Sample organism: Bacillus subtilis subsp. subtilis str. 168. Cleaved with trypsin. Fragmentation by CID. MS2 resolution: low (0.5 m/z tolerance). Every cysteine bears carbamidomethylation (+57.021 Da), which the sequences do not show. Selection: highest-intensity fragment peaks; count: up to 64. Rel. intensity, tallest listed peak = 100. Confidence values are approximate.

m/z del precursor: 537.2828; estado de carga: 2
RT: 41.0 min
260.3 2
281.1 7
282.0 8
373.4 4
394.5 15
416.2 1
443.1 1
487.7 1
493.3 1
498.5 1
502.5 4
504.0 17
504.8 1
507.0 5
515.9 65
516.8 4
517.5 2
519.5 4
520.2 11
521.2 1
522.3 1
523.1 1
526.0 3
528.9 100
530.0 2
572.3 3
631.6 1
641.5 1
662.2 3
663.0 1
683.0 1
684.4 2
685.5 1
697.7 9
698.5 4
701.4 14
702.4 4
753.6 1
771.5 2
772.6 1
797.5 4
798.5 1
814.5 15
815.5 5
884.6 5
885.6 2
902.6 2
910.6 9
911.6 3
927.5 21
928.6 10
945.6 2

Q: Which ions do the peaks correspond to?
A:
m/z 260.3: y2
m/z 373.4: y3
m/z 394.5: y6++
m/z 502.5: y4
m/z 572.3: b5
m/z 684.4: b6-NH3
m/z 685.5: b6-NH3 isotope
m/z 701.4: b6
m/z 702.4: b6 isotope
m/z 797.5: b7-NH3
m/z 798.5: b7-NH3 isotope
m/z 814.5: b7
m/z 815.5: b7 isotope
m/z 884.6: y7-H2O
m/z 910.6: b8-NH3
m/z 911.6: b8-NH3 isotope
m/z 927.5: b8
m/z 928.6: b8 isotope

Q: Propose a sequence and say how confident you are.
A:
- [+43.0058]-GADREELLK 85%
- something unlisted 15%

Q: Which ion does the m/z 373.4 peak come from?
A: The signal at m/z 373.4 corresponds to y3, namely the last 3 residues (LLK), charge 1+.

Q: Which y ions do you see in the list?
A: y2, y3, y4 and y6.

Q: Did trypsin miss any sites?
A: Cleavage was missed after R4, for a total of 1.